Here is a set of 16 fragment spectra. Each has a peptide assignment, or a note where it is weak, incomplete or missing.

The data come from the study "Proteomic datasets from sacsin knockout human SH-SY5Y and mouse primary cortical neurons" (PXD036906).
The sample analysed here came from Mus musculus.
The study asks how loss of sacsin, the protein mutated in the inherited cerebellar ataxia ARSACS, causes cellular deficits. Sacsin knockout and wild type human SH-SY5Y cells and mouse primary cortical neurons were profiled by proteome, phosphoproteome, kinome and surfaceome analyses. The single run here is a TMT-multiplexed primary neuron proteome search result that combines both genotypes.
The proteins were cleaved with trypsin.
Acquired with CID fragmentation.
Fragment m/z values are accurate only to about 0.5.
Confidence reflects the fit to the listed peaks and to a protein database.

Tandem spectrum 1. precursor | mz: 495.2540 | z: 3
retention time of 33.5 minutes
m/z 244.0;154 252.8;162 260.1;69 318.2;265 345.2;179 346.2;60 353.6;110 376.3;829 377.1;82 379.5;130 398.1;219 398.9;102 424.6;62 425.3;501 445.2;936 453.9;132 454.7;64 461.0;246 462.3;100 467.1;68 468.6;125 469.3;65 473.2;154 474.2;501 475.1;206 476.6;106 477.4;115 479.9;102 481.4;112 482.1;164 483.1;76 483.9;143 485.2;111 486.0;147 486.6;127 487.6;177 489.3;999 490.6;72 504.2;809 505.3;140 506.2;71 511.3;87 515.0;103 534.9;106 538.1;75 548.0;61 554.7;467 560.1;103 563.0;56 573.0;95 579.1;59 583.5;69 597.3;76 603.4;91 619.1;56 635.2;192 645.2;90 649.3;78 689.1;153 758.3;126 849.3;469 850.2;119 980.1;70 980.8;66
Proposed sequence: [TMT6plex]-AMQEC[Carbamidomethyl]MQK[TMT6plex] 99%
Species: Mus musculus
Order not fixed by the main ion series: A1-Q3
Assigned peaks: y2^2 (252.8), y3^2 (318.2), b4^2 (345.2), y1 (376.3), y1+i (377.1), y4^2 (398.1), b5^2 (425.3), precursor-H2O^3 (489.3), b6^2 (490.6), y2 (504.2), y2+i (505.3), b7^2 (554.7), b3 (560.1), y3 (635.2), b5 (849.3), b5+i (850.2)

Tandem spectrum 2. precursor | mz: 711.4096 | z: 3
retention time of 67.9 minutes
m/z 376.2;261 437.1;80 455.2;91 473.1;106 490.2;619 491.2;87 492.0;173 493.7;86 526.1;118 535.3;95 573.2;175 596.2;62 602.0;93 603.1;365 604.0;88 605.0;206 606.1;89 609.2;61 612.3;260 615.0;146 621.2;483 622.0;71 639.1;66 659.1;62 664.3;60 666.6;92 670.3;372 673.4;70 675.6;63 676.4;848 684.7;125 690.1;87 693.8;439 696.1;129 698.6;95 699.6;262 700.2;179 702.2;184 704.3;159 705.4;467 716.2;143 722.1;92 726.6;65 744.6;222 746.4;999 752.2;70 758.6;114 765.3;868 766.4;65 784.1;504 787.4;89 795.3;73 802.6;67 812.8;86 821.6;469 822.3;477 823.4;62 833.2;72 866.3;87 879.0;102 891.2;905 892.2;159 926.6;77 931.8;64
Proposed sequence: [TMT6plex]-C[Carbamidomethyl]TLTSVPQTQALLNK[TMT6plex] 99%
Species: Mus musculus
Order not fixed by the main ion series: C1-T2, L3-V6, Q8-T9, A11-L12
Assigned peaks: y1 (376.2), b2-H2O or y2-NH3 (473.1), y2 (490.2), y8^2 (573.2), y3 (603.1), y3+i (604.0), b9^2 (609.2), y9^2 (621.2), b10-H2O^2 (664.3), b10^2 (673.4), b12^2 or y12^2 (765.3), y5 (787.4), y13^2 (821.6), b13^2 (822.3), b14^2 (879.0), b6 (891.2), b6+i (892.2)

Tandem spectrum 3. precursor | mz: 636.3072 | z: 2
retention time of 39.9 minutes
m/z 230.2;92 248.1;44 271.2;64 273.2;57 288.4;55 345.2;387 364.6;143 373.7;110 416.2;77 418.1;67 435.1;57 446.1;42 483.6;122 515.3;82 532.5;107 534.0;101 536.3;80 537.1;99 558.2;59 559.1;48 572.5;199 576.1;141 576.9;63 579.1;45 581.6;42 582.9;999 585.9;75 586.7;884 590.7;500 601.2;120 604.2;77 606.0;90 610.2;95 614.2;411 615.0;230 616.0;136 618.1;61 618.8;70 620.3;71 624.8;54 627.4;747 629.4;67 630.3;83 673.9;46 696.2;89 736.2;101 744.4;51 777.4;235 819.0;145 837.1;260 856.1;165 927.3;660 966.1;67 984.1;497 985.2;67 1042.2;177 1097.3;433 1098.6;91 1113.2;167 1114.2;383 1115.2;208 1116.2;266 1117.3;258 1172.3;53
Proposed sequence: [TMT6plex]-DAC[Carbamidomethyl]C[Carbamidomethyl]TFLR 99%
Species: Mus musculus
Order not fixed by the main ion series: none
Assigned peaks: b1 (345.2), b2 (416.2), y3-NH3 (418.1), y3 (435.1), y4 (536.3), b3-H2O (558.2), b3 (576.1), b3+i (576.9), precursor-H2O^2 (627.4), y5 (696.2), b4 (736.2), b5-H2O (819.0), b5 (837.1), y6 (856.1), y7 (927.3), b6-H2O (966.1), b6 (984.1), b6+i (985.2), b7 (1097.3)

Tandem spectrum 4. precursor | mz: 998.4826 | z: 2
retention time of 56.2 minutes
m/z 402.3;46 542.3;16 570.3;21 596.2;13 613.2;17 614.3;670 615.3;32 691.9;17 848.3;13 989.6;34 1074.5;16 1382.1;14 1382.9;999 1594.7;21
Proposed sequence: [TMT6plex]-ATPDPPNPSGQC[Carbamidomethyl]PIC[Carbamidomethyl]R 90%
Species: Mus musculus
Order not fixed by the main ion series: A1-T2, P3-D4, P5-N7, P8-R16
Assigned peaks: b2 (402.3), b4 (614.3), b4+i (615.3), precursor-H2O^2 (989.6), y9 (1074.5), y12 (1382.9), y14 (1594.7)

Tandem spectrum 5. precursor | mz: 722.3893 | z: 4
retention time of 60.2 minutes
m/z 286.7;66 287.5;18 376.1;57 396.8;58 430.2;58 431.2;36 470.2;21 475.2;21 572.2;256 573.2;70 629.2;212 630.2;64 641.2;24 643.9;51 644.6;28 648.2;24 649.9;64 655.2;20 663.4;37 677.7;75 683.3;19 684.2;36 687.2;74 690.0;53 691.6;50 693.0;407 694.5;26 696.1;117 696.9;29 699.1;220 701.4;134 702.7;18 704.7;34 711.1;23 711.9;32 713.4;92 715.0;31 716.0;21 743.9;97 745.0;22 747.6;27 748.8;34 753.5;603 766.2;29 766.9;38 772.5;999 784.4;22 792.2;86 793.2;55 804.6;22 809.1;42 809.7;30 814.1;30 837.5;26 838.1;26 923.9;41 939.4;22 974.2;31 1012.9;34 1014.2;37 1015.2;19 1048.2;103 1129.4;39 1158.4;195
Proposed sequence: [TMT6plex]-QLTLQHHMGSADLNATFYGPVK[TMT6plex] 90%
Order not fixed by the main ion series: Q1-A15, G19-P20
Assigned peaks: y1 (376.1), y2 (475.2), y3 or b3 (572.2), y4 (629.2), y4+i (630.2), b17-H2O^3 (693.0), b17^3 (699.1), b18^3 (753.5), y19^3 or b19^3 (772.5), y5 (792.2), y5+i (793.2), b15^2 (923.9), y6 (939.4), b17^2 (1048.2), b18^2 (1129.4), y19^2 or b19^2 (1158.4)

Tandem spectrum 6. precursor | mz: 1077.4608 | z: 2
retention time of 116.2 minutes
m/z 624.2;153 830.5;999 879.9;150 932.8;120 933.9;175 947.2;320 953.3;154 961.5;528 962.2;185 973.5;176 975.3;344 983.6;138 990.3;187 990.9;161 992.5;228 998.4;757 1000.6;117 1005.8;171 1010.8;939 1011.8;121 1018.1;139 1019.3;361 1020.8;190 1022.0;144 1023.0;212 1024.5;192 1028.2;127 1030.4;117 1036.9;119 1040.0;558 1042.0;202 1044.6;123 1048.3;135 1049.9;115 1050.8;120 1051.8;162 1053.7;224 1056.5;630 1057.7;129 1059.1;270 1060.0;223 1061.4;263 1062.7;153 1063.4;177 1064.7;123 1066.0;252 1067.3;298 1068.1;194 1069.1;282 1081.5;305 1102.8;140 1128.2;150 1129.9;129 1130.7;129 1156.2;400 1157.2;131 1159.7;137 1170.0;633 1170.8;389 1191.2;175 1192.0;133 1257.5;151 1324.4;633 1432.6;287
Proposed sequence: [TMT6plex]-ILDQMPAT[Phospho]PSS[Phospho]PMYVD 75%; else [TMT6plex]-ILDQMPAT[Phospho]PS[Phospho]SPMYVD 10%
The fragments leave the site open.
Species: Mus musculus
Assigned peaks for the first candidate: y5 (624.2), b5 (830.5), y8 (975.3), b7 (998.4), b8-H3PO4 (1081.5), y9 (1156.2), y9+i (1157.2), y11 (1324.4), b11-H3PO4 (1432.6)

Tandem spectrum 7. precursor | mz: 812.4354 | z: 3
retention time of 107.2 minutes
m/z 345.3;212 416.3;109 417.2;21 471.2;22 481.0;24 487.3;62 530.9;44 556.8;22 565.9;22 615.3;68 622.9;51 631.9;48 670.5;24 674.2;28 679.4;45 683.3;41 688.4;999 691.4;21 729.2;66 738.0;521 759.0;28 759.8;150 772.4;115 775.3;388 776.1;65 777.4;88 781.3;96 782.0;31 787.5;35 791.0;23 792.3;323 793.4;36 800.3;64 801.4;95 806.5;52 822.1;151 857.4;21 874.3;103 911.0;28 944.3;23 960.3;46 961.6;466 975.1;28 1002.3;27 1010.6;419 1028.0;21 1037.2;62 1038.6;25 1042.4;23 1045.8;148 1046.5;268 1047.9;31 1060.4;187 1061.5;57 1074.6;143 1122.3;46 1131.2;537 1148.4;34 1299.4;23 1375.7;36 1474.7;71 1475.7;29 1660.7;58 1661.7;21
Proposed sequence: [TMT6plex]-LNFSTPASTNIVSVC[Carbamidomethyl]QAAGLR 99%
Species: Mus musculus
Order not fixed by the main ion series: L1-S4, P6-A7, S8-T9
Assigned peaks: y3 (345.3), y4 (416.3), y4+i (417.2), y5 (487.3), y10^2 (530.9), y6 (615.3), b10-H2O^2 (622.9), b10^2 (631.9), b4-NH3 (674.2), b11-H2O^2 (679.4), b11^2 (688.4), b4 (691.4), b12^2 (738.0), b13-H2O^2 (772.4), y7 (775.3), y7+i (776.1), b13^2 (781.3), b5 (792.3), b5+i (793.4), precursor-H2O^3 (806.5), b14-H2O^2 or y16^2 (822.1), y8-NH3 (857.4), y8 (874.3), b15^2 (911.0), y9-NH3 (944.3), b7 (960.3), y9 (961.6), b16^2 (975.1), b17^2 (1010.6), b18^2 (1046.5), y10 (1060.4), y10+i (1061.5), b19^2 (1074.6), b20^2 (1131.2), b9 (1148.4), b11 (1375.7), b12 (1474.7), b14 (1660.7), b14+i (1661.7)

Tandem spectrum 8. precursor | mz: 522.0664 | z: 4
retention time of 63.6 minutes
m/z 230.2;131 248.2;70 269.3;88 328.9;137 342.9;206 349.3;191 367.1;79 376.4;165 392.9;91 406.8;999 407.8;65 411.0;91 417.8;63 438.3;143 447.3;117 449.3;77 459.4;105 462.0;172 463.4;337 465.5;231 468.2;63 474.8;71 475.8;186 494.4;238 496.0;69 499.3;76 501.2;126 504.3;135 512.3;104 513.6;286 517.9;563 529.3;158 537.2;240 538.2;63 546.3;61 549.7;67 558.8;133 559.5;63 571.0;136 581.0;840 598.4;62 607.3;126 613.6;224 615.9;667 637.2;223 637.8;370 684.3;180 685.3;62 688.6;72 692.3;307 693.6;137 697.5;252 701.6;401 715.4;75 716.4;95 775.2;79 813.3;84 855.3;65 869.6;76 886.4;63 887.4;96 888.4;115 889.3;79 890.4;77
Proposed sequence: [TMT6plex]-AHVFQIDPNTK[TMT6plex]K[TMT6plex] 99%
Species: Mus musculus
Order not fixed by the main ion series: A1-H2, D7-P8, T10-K11
Assigned peaks: b3^2 (269.3), b4^2 (342.9), y1 (376.4), b5^2 (406.8), y3^2 (417.8), b2 (438.3), b6^2 (463.4), y4^2 (474.8), precursor-H2O^4 (517.9), b3 (537.2), b3+i (538.2), y6^2 (581.0), y7^2 (637.8), b4 (684.3), b4+i (685.3), y8^2 (701.6), y2-H2O (715.4), y2-NH3 (716.4), y9^2 (775.2)

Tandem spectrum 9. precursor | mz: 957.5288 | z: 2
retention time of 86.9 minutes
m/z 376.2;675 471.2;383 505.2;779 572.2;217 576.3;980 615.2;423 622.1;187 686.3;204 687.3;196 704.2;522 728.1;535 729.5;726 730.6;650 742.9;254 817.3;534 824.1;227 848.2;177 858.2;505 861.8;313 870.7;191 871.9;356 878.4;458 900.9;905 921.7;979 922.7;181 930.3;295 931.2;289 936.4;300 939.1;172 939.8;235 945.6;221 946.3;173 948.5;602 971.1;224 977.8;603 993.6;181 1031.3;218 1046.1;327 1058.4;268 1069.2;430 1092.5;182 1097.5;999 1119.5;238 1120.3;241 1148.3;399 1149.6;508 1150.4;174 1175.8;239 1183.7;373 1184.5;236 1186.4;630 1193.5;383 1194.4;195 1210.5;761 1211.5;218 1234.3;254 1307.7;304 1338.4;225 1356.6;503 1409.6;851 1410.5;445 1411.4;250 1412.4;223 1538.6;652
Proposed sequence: [Acetyl]-ASQTQGIQQLLQAEK[TMT6plex] 99%
Species: Mus musculus
Order not fixed by the main ion series: S2-T4
Assigned peaks: y1 (376.2), y2 (505.2), y3 (576.3), b6 (615.2), y4-H2O (686.3), y4 (704.2), b7 (728.1), y11^2 (742.9), y5 (817.3), y14^2 (900.9), y6 (930.3), precursor-H2O^2 (948.5), y7 (1058.4), b10 (1097.5), y8 (1186.4), b11 (1210.5), b11+i (1211.5), b12 (1338.4), y10 (1356.6), b13 (1409.6), b13+i (1410.5), b14 (1538.6)

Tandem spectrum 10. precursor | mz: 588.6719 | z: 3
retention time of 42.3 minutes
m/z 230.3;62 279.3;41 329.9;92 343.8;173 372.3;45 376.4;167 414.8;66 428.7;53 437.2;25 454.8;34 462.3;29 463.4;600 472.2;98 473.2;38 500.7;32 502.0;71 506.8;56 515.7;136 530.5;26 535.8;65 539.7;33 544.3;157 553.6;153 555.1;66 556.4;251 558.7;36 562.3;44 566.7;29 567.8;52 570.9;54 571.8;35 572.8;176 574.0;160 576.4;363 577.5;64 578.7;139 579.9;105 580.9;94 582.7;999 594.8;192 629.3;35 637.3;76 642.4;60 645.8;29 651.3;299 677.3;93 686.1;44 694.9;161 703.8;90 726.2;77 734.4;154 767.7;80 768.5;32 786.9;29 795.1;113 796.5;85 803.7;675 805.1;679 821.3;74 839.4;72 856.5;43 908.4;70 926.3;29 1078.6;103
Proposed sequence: [TMT6plex]-GRNEGLSSGTLSK[TMT6plex] 99%
Species: Mus musculus
Order not fixed by the main ion series: G1-N3
Assigned peaks: b3^2 (279.3), b4^2 (343.8), b5^2 (372.3), y1 (376.4), b6^2 (428.7), y7^2 (454.8), y2 (463.4), b7^2 (472.2), b8^2 (515.7), b9^2 (544.3), y3 (576.4), y3+i (577.5), precursor-H2O^3 (582.7), b10^2 (594.8), b11^2 (651.3), y4 (677.3), b12^2 (694.9), y5 (734.4), b6 (856.5), y7 (908.4), y9 (1078.6)

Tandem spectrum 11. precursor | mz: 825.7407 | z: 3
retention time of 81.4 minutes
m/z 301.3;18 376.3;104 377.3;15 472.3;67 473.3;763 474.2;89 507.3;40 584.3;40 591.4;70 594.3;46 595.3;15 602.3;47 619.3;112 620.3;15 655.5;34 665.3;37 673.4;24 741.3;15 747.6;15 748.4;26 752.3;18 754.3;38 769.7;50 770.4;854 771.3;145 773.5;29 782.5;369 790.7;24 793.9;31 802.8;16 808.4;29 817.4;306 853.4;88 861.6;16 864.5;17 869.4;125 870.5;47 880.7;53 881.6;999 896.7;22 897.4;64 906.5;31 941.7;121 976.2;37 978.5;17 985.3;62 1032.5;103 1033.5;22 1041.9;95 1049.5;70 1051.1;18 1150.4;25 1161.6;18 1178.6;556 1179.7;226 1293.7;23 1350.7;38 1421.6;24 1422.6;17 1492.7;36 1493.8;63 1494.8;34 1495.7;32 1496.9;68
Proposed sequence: [TMT6plex]-SPDPDPTGQNALDDSAASMK[TMT6plex] 90%
Species: Mus musculus
Order not fixed by the main ion series: S1-D5, P6-N10, L12-A16
Assigned peaks: y1 (376.3), y1+i (377.3), y2 (507.3), y3 (594.3), y3+i (595.3), y10^2 (619.3), b11^2 (655.5), y4 (665.3), b5 (741.3), b17^2 (941.7), b19-H2O^2 or b19-NH3^2 (1041.9)

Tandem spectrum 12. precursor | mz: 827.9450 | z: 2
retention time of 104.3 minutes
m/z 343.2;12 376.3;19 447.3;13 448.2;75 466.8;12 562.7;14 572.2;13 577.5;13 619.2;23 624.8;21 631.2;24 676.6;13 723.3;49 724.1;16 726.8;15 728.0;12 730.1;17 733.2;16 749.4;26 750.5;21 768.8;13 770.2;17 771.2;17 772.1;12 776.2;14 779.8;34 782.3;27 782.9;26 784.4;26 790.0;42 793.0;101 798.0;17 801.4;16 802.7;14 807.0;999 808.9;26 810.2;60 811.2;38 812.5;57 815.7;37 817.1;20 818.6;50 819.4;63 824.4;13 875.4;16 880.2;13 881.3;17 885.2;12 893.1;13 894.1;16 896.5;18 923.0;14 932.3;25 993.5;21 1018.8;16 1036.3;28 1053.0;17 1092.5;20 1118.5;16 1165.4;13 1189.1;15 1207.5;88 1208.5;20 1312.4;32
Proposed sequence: [TMT6plex]-LFENFLVDIC[Carbamidomethyl]R 90%
Species: Mus musculus
Order not fixed by the main ion series: F2-E3, N4-L6, V7-D8, I9-R11
Assigned peaks: y3 (448.2), b3 (619.2), b6 (993.5), y8 (1036.3), b8 (1207.5), b8+i (1208.5), y10 (1312.4)

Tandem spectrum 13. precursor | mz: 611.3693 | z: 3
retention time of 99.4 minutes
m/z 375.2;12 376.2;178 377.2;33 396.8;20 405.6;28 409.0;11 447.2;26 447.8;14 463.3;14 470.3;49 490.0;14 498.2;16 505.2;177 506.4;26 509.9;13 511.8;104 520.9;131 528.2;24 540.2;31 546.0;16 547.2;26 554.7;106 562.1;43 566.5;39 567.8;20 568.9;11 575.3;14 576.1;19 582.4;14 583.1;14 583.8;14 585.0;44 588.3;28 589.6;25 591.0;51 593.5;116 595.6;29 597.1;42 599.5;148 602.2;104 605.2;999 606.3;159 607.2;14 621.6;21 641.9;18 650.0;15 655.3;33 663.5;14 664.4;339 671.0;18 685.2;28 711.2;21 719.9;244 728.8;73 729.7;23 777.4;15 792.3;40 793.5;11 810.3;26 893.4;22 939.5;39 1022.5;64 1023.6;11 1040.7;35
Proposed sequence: [TMT6plex]-VVLVAVETWTEK[TMT6plex] 99%
Species: Mus musculus
Order not fixed by the main ion series: V1-V6
Assigned peaks: y1 (376.2), y1+i (377.2), y5^2 (447.2), b7^2 (470.3), y2 (505.2), y2+i (506.4), y6^2 or b8-H2O^2 (511.8), b8^2 (520.9), y3 (606.3), y3+i (607.2), b10^2 (664.4), b11-H2O^2 (719.9), y4 (792.3), y4+i (793.5), y5 (893.4), b7 (939.5), y6 (1022.5), y6+i (1023.6), b8 (1040.7)

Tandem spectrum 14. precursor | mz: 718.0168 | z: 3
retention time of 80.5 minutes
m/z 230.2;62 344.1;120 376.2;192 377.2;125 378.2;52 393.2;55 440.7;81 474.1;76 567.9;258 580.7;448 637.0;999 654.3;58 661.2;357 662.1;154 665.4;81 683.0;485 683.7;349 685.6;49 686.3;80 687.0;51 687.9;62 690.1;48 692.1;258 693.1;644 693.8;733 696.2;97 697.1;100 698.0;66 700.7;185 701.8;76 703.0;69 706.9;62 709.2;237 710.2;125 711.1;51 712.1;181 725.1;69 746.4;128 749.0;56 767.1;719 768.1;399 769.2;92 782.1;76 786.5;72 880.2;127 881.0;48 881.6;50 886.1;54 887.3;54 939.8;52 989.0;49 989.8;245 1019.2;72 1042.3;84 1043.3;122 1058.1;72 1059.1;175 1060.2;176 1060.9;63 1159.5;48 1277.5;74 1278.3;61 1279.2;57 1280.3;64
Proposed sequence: [TMT6plex]-NPGYPQSEGLLGEC[Carbamidomethyl]M[Oxidation]VR 99%
Species: Mus musculus
Order not fixed by the main ion series: P2-Y4, P5-G9, G12-E13, C14-M15
Assigned peaks: b1 (344.1), y7^2 (440.7), b9^2 (580.7), b10^2 (637.0), b4 (661.2), b4+i (662.1), y5-H2O (692.1), b11^2 (693.8), precursor-H2O^3 (712.1), y13^2 (746.4), y6 (767.1), y6+i (768.1), b13^2 (786.5), y7 (880.2), b15^2 (939.8), b16^2 (989.8), b9 (1159.5)

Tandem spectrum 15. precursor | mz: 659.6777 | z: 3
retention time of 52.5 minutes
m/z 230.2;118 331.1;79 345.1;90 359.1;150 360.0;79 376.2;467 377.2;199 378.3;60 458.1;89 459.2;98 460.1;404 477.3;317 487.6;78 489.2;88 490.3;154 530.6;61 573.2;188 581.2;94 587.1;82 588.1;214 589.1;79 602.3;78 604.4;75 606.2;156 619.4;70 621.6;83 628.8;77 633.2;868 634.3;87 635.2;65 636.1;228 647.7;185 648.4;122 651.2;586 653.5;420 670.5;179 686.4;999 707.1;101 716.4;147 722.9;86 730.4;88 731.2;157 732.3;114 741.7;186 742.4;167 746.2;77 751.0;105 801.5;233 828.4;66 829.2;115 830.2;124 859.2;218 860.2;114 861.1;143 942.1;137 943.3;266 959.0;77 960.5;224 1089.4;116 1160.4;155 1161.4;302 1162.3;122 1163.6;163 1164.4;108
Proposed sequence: [TMT6plex]-IC[Carbamidomethyl]PDC[Carbamidomethyl]QGPLTETK[TMT6plex] 99%
Species: Mus musculus
Order not fixed by the main ion series: I1-Q6, P8-L9
Assigned peaks: y1-NH3 (359.1), y1 (376.2), y6^2 or y2-H2O (459.2), y2 (477.3), y7^2 (487.6), b7^2 (530.6), y3 (606.2), b9^2 (636.1), precursor-H2O^3 (653.5), b10^2 (686.4), y4 (707.1), b11^2 (751.0), b12^2 (801.5)

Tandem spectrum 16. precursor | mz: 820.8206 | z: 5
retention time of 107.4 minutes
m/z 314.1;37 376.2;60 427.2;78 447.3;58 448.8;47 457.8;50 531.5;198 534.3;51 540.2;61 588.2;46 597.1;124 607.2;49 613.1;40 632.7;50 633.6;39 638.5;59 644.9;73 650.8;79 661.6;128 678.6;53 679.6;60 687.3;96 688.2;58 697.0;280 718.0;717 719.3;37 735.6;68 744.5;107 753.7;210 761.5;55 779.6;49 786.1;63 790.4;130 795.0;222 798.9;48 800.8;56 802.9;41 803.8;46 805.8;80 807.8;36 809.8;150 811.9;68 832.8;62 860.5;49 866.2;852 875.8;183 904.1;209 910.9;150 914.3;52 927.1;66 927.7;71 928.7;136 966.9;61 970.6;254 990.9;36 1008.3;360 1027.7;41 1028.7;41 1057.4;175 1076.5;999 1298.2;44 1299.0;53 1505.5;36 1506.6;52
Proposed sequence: [TMT6plex]-GTEAVGSTFLEAIPM[Oxidation]SLPPDVEFNRPFLC[Carbamidomethyl]ILYDR 90%
Species: Bos taurus
Order not fixed by the main ion series: G1-V5, S7-T8, E11-A12, P14-L17, P19-C29, I30-R34
Assigned peaks: b10^2 (597.1), y5 (679.6), b5 (687.3), b12^2 (697.0), y17^3 (718.0), b6 (744.5), b13^2 (753.7), y21^3 (866.2), y25^3 (1008.3), y16^2 (1027.7), y26^3 (1057.4), y17^2 (1076.5), y21^2 (1298.2)